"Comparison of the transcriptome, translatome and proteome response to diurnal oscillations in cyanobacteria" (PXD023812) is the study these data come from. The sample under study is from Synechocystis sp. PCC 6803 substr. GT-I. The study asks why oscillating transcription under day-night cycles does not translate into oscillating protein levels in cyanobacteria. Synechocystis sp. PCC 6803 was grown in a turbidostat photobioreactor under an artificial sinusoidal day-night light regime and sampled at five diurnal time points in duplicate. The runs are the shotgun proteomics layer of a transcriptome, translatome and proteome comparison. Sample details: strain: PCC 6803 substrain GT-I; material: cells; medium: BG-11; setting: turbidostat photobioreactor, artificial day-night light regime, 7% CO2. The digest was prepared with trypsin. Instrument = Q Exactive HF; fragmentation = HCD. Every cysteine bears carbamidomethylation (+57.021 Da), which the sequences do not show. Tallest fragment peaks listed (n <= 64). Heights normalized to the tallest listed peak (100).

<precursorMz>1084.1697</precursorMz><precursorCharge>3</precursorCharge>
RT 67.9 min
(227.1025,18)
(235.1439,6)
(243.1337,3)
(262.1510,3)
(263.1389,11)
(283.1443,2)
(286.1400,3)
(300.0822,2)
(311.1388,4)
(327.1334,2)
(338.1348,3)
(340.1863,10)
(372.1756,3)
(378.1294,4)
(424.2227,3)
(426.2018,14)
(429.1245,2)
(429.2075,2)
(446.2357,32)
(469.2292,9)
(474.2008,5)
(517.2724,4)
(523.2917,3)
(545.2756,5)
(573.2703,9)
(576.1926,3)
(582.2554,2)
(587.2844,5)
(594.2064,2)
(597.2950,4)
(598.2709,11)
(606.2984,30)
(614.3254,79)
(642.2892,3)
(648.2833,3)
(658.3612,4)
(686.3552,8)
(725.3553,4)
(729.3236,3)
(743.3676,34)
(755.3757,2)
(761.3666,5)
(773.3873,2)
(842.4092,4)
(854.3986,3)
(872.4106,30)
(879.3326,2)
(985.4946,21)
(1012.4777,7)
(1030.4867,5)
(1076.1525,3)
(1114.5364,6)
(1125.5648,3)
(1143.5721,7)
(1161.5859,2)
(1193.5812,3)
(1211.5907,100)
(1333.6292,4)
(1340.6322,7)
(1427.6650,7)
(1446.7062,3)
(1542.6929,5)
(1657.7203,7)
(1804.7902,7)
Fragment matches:
262.1510: y2
446.2357: y4
517.2724: y5
614.3254: y6
743.3676: y7
872.4106: y8
985.4946: y9
1114.5364: y10
1211.5907: y11
606.2984: y11(2+)
1340.6322: y12
1427.6650: y13
1542.6929: y14
1657.7203: y15
1804.7902: y16
263.1389: b2
426.2018: b3
573.2703: b4
686.3552: b5
773.3873: b6
1161.5859: b10
1333.6292: b12
1446.7062: b13
429.2075: y4-NH3
597.2950: y6-NH3
725.3553: y7-H2O
854.3986: y8-H2O
1193.5812: y11-H2O
755.3757: b6-H2O
842.4092: b7-H2O
1030.4867: b9-H2O
1143.5721: b10-H2O
235.1439: a2
545.2756: a4
658.3612: a5
227.1025: int. EP
243.1337: int. EL
283.1443: int. YF-CO
286.1400: int. LGD
311.1388: int. YF
327.1334: int. YY
340.1863: int. PEL
372.1756: int. ELE
378.1294: int. FDD
424.2227: int. YFI
469.2292: int. EPEL
474.2008: int. YYF
587.2844: int. YYFI
598.2709: int. PELEE
Sequence: VYYFISSSTLGDIFDDSEPELEEPAPSSR
Estimated confidence: almost certain
Mass error: -0.1 ppm
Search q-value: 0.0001
Protein's organism: Synechocystis sp.